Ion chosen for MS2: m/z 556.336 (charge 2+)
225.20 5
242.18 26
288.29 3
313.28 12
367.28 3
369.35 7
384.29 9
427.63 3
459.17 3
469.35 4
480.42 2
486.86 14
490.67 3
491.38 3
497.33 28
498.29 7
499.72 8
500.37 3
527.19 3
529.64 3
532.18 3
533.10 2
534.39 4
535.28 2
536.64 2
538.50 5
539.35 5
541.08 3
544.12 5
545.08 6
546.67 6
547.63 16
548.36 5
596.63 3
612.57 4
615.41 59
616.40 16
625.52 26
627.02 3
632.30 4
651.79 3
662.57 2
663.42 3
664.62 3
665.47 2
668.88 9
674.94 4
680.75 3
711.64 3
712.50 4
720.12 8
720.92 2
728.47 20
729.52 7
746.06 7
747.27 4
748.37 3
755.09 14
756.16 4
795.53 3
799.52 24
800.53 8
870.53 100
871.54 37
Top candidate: IQAALPMVIR (prob. 99%)
Molecular formula: C50H90N14O12S
Calculated mass: 1110.6583 Da
Explained intensity: 63%
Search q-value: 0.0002
Measured neutral mass: 1110.657 Da
Residues the ladder does not order: I1-Q2, P6-V8, I9-R10
Annotation:
225.20: b2-NH3+
242.18: b2+
288.29: y2+
313.28: b3+
367.28: b4-NH3+
384.29: b4+
497.33: b5+
498.29: b5+ isotope
547.63: precursor-H2O++
615.41: y5+
616.40: y5+ isotope
728.47: y6+
729.52: y6+ isotope
799.52: y7+
800.53: y7+ isotope
870.53: y8+
871.54: y8+ isotope

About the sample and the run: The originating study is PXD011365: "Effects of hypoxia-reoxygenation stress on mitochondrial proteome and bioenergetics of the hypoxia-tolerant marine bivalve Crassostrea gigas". The origin of the sample is Magallana gigas. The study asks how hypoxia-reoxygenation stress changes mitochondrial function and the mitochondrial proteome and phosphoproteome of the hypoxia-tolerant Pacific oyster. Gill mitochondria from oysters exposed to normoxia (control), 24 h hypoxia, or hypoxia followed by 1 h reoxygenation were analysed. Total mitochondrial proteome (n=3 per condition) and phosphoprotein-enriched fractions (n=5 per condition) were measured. Recorded for this sample: material: gill mitochondria; extract: phosphoprotein-enriched mitochondrial proteins. For digestion, trypsin was used. Fragment m/z values are accurate only to about 0.5.